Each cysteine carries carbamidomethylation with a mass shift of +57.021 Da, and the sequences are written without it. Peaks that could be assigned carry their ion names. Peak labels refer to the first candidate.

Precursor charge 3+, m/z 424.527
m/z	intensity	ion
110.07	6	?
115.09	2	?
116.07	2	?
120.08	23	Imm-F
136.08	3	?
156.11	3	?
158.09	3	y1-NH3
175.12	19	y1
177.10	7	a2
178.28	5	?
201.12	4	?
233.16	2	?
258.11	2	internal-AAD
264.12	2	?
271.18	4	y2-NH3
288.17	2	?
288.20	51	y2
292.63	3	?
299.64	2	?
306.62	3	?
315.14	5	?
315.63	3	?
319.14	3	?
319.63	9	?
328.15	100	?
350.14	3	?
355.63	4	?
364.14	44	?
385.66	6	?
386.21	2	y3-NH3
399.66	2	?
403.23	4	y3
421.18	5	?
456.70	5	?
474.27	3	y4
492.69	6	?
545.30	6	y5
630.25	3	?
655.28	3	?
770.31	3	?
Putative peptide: GFQALGDAADIR + a calcium ion in place of two protons (+37.947 Da) (site open) [weak, 40%]; alternatively anything else [weak, 60%]
Precursor neutral mass: 1270.559 Da

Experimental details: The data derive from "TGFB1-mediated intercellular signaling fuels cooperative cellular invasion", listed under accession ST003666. The sample material stems from Homo sapiens. Experimental condition: material: conditioned medium; strain: follower subpopulation. The digestion used trypsin. Peptides were fragmented with HCD and the spectra were recorded on Thermo Orbitrap Fusion Lumos Tribrid.